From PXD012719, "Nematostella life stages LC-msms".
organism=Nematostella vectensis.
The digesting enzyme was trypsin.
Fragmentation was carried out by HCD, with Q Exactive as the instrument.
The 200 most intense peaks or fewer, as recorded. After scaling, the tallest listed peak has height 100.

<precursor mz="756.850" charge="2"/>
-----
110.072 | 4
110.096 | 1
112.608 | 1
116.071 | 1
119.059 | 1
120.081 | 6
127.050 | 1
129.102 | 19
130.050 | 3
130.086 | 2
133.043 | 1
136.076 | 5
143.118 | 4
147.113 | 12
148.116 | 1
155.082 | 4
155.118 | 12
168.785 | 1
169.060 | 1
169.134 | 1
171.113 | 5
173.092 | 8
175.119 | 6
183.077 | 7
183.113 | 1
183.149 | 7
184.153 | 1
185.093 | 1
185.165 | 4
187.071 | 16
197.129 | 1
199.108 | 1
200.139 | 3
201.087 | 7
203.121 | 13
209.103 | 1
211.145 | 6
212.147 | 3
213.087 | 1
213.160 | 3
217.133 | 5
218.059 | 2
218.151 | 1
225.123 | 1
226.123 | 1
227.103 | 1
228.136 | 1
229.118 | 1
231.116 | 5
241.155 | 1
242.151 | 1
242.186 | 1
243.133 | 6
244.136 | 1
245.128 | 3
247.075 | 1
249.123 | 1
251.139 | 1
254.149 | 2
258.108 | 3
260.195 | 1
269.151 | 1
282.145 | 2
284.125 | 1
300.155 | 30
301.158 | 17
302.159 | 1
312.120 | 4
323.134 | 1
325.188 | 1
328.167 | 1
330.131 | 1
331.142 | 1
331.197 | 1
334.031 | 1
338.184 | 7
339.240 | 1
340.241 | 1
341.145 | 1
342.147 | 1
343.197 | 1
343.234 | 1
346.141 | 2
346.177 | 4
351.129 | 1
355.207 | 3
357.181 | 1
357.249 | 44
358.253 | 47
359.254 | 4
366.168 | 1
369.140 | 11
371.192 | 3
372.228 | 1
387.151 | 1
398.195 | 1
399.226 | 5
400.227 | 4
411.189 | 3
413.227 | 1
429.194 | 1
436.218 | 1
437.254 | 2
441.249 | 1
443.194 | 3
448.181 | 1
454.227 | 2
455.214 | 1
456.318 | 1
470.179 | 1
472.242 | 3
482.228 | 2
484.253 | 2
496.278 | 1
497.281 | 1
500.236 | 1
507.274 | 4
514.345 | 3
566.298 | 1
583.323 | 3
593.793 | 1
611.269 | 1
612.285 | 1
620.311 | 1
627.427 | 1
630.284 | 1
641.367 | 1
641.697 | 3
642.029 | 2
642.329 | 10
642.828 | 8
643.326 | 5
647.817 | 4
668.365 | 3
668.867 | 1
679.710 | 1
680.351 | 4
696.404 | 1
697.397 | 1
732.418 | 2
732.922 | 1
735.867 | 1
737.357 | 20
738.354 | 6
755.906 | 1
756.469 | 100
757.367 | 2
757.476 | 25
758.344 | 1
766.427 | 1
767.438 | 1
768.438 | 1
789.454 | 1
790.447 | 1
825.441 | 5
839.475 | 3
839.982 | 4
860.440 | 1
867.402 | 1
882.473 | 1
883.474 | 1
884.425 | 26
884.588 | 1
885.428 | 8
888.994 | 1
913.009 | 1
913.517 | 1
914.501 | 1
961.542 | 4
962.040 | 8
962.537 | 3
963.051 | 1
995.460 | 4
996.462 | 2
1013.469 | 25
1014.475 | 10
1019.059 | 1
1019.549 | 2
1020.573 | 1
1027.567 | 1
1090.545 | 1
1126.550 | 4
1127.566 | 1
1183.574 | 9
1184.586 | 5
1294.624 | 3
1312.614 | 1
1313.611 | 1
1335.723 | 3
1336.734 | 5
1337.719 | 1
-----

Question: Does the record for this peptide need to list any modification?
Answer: No reportable modification.

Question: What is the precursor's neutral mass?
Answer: 1511.685 Da, which is the difference m/z − 1.00728 multiplied by 2.

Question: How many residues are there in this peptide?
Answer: Length: 13 residues.

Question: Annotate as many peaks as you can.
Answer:
120.081  imm(F)
136.076  imm(Y)
173.092  a2
175.119  y1
183.077  b2-H2O
201.087  b2
258.108  AEG internal
282.145  EGL-H2O internal
300.155  EGL internal
312.120  b3-H2O
330.131  b3
338.184  y2
369.140  b4-H2O
371.192  AEGL internal
387.151  b4
437.254  y3
448.181  EFGN internal
472.242  a5
482.228  b5-H2O
500.236  b5
566.298  y4
611.269  b6-H2O
737.357  y6
738.354  y6 M+1
867.402  y7-NH3
884.425  y7
885.428  y7 M+1
995.460  y8-H2O
996.462  y8-H2O M+1
1013.469  y8
1014.475  y8 M+1
1126.550  y9
1183.574  y10
1184.586  y10 M+1
1312.614  y11
1313.611  y11 M+1

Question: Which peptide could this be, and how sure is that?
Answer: EAEGLEFGNEVYR
Probability: 0.99